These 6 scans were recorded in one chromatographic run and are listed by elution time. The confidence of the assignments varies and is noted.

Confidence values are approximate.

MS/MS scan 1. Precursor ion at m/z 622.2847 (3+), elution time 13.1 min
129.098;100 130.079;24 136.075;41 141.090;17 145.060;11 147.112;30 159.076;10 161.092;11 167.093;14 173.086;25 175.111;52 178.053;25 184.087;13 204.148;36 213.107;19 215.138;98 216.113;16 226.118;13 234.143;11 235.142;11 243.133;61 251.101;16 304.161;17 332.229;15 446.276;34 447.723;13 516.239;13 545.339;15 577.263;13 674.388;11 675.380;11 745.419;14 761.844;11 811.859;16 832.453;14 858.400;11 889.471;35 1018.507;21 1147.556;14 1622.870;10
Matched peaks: y1 +K 147.112, y3 +KG 332.229, y4 +N 446.276, y5 +V 545.339, y6 +E 674.388, y7 +A 745.419, y8 +S 832.453, y9 +G 889.471, y10 +E 1018.507, y11 +E 1147.556, y16++ 811.859, b2 +LE 243.133, a2 215.138, int(GS) 145.060, int(SA) 159.076
Interpretation: LETSDGDEEGSAEVNKGK, 0.99
Modifications: none
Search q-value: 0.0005
Observed mass: 1863.832 Da

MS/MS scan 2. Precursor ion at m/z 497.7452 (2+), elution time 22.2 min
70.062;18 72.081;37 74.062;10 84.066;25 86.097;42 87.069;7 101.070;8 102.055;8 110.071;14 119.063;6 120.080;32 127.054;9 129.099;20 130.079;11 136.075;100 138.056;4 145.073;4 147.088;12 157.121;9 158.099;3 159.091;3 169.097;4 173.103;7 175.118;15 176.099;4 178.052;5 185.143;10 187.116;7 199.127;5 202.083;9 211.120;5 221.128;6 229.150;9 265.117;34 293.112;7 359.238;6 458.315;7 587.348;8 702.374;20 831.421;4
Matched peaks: none made
Interpretation: not identified
Observed mass: 993.476 Da

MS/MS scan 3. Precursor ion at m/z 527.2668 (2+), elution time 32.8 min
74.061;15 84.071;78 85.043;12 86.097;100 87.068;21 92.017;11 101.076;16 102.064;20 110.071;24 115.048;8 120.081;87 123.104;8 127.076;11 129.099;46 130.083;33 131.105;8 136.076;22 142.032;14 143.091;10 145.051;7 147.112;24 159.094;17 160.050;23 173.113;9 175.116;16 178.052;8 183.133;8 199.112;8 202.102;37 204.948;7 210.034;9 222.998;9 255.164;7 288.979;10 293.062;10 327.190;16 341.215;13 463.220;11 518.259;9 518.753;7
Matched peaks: none made
Interpretation: unassigned
Observed mass: 1052.519 Da

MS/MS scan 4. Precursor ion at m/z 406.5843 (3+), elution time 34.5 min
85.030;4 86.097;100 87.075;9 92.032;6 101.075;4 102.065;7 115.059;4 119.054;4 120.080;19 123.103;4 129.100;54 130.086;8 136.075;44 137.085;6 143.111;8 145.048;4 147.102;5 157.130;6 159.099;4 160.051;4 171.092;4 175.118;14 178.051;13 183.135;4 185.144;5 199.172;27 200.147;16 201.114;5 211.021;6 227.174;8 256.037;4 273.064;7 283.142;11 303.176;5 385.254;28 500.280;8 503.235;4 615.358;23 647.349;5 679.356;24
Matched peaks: y1 +R 175.118, y5 679.356, b2 +IL 227.174, y4-NH3++ 283.142, y5-CH4SO 615.358, parent-CH4SO+++ 385.254, immonium L/I 86.097, immonium F 120.080
Interpretation: ILIAKPIM[+15.9949]FR, 0.90
Modifications: oxidation on M8
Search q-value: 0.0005
Observed mass: 1216.731 Da

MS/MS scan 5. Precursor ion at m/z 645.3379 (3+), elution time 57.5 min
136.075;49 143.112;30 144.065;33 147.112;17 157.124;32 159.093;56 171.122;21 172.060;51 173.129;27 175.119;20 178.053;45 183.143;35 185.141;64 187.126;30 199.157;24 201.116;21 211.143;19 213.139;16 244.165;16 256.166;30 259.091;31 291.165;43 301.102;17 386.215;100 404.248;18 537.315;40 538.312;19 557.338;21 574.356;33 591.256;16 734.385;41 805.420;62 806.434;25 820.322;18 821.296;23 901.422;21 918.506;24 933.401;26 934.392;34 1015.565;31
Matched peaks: y1 +K 147.112, y3 +SG 291.165, y4 +I 404.248, y6 +GI 574.356, y7 +C[+57.0215] 734.385, y8 +A 805.420, y9 +L 918.506, y10 +P 1015.565, b9-H2O 901.422, immonium W 159.093
Interpretation: IGVGAM[+15.9949]TWSPLAC[+57.0215]GIISGK, 0.90
Modifications: oxidation on M6 and carbamidomethylation on C13
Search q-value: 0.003
Observed mass: 1932.992 Da

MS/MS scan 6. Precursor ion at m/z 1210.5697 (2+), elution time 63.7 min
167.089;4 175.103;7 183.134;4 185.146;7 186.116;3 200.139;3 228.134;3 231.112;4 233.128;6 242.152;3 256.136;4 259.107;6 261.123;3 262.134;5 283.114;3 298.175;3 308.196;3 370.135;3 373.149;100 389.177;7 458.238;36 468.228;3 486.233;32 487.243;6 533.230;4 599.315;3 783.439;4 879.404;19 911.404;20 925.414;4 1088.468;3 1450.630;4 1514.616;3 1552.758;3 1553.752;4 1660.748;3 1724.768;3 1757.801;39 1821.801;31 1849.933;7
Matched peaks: y11 1514.616, y14 +PPI 1821.801, y14++ 911.404, b2 +[-17.0265]-QF 259.107, b3 +N 373.149, b4 +L 486.233, b5 +I 599.315, y13-CH4SO 1660.748, y14-CH4SO 1757.801, y14-CH4SO++ 879.404, b4-H2O 468.228, a2 231.112, a4 458.238, int(NL-CO) 200.139, int(NL) 228.134, int(IPP) 308.196
Interpretation: [-17.0265]-QFNLIPPIC[+57.0215]EQAEYHM[+15.9949]FQR, 0.90
Modifications: cyclisation to pyroglutamate on the N-terminus, carbamidomethylation on C9 and oxidation on M16
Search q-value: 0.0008
Observed mass: 2419.125 Da

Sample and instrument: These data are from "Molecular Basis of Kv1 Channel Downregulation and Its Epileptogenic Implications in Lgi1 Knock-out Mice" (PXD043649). Source organism: Mus musculus. Experimental condition: extract: anti-Kv1.2 immunoprecipitate (CHAPS-solubilised). Proteins were digested with trypsin. Which instrument? Q Exactive.